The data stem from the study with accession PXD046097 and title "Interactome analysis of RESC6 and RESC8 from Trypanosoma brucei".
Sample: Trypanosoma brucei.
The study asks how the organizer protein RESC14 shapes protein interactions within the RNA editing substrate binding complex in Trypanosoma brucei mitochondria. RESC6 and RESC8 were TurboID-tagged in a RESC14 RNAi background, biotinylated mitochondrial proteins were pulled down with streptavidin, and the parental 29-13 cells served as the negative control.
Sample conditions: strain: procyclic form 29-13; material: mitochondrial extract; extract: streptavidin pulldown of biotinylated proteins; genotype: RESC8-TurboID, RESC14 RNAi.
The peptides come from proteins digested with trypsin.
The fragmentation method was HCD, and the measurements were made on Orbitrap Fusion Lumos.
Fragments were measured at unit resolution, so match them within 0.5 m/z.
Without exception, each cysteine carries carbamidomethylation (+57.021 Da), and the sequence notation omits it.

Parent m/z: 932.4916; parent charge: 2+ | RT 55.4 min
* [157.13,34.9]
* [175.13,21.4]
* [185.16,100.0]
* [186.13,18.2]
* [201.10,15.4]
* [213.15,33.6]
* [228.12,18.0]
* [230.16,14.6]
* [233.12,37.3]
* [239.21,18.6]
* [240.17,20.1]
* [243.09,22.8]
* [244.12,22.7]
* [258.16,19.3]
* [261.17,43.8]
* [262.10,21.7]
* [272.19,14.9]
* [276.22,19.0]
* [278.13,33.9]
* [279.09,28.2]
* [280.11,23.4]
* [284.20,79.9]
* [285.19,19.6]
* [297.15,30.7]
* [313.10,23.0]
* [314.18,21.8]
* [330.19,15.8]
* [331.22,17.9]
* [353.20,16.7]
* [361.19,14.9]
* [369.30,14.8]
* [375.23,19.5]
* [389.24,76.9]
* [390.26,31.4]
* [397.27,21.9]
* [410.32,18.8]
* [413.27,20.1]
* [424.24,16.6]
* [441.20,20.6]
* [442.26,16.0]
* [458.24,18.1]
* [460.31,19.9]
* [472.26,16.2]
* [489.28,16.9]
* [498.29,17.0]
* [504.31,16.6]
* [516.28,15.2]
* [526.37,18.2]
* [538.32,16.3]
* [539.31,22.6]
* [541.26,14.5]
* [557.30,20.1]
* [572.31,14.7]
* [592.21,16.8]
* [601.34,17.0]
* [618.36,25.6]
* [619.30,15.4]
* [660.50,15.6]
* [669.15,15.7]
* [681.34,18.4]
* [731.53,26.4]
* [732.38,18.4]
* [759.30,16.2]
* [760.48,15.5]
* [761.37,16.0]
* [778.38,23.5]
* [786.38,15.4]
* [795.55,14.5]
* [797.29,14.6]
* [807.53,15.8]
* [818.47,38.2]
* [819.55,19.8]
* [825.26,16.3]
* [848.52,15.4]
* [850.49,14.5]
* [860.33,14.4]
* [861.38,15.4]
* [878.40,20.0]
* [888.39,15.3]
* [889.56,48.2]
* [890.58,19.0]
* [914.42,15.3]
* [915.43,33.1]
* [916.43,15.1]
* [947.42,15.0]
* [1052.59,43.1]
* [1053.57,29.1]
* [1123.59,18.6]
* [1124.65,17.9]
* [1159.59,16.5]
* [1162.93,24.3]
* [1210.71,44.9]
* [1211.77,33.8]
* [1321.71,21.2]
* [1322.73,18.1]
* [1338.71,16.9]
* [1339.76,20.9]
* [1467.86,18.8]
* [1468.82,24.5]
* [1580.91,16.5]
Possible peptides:
#1 ALVLEQSAYASLNEVEK (0.99)
Chemical formula: C82H134N20O29; Monoisotopic mass: 1862.9626 Da; Precursor mass error: +3.3 ppm; Matched intensity: 36%; Backbone bonds with an ion: 14 of 16; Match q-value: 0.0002; Protein: 1-alkyl-2-acetylglycerophosphocholine esterase (Tb09.211.3650, Q38DE4); Residues: 369-385; Protein's organism: Trypanosoma brucei; Neutral mass: 1862.969 Da; Order not shown by the fragments: A1-L2, E16-K17
Identified fragments:
276.22	y2
375.23	y3
504.31	y4
618.36	y5
731.53	y6
818.47	y7
889.56	y8
1052.59	y9
1123.59	y10
1210.71	y11
1338.71	y12
1467.86	y13
1580.91	y14
185.16	b2
284.20	b3
397.27	b4
526.37	b5
258.16	y2-H2O
601.34	y5-NH3
1321.71	y12-NH3
795.55	b8-NH3
157.13	a2
369.30	a4
498.29	a5
819.55	y7 13C
890.58	y8 13C
1053.57	y9 13C
1211.77	y11 13C
1322.73	y12-NH3 13C